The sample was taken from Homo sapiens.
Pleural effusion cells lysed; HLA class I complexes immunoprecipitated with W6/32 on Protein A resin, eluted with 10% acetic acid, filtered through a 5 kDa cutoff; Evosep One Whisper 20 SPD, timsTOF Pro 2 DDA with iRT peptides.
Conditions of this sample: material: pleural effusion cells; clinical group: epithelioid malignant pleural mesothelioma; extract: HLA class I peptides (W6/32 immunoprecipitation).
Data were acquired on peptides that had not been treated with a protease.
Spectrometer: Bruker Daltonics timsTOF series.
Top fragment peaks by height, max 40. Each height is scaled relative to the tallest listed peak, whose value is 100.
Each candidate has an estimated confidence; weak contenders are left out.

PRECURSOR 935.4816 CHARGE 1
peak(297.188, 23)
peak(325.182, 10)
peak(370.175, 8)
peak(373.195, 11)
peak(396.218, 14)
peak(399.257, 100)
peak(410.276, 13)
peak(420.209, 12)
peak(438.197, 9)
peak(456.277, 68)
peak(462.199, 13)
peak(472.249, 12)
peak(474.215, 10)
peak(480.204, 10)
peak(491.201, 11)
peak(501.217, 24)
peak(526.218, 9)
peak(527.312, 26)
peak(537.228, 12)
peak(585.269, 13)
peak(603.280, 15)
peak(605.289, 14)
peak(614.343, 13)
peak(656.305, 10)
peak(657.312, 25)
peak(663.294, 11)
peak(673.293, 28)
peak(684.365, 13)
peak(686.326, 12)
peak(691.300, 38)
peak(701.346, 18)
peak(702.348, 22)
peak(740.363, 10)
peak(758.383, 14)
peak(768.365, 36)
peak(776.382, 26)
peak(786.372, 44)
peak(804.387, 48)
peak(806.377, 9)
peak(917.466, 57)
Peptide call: FSSSAGPGLL, probability 0.99
Modified residues: none | Formula: C42H66N10O14 | Error: -1.8 ppm | Matched intensity: 58% | Backbone bonds with an ion: 6 of 9 | Taxon: Homo sapiens
Ion assignments: 325.182 is internal GPGL, 399.257 is y4, 456.277 is y5, 462.199 is b5-H2O, 480.204 is b5, 527.312 is y6, 537.228 is b6, 614.343 is y7, 663.294 is a8, 673.293 is b8-H2O, 691.300 is b8, 776.382 is a9, 786.372 is b9-H2O, 804.387 is b9, 917.466 is parent-H2O